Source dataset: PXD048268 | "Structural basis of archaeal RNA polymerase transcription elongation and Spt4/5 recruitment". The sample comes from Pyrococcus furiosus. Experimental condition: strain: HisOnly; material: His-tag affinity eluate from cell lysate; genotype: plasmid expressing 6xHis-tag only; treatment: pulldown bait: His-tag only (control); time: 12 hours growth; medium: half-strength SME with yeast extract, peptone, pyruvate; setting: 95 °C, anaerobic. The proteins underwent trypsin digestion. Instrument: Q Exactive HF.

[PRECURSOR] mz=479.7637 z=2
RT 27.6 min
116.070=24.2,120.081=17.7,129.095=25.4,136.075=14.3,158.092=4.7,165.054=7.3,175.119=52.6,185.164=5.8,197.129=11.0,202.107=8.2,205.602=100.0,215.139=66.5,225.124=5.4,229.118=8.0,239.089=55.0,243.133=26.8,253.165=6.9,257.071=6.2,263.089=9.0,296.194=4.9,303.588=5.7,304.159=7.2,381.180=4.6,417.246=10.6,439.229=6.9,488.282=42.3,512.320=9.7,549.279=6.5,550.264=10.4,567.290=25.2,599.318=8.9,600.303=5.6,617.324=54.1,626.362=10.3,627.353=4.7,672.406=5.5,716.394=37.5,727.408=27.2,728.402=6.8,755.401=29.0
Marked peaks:
  175.119 y1 +R
  304.159 y2 +E
  417.246 y3 +L
  488.282 y4 +A
  617.324 y5 +E
  716.394 y6 +V
  243.133 b2 +EL
  158.092 y1-NH3
  599.318 y5-H2O
  600.303 y5-NH3
  225.124 b2-H2O
  215.139 a2
  229.118 int. VE
Sequences that fit:
#1 ELVEALER | firm
PTMs: none
Mass error: -0.3 ppm
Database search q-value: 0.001
Source protein: Glyoxalase II family member (PF0038, Q8U4P2)
Location: 187-194
Organism: Pyrococcus furiosus
Order not shown by the fragments: E1-L2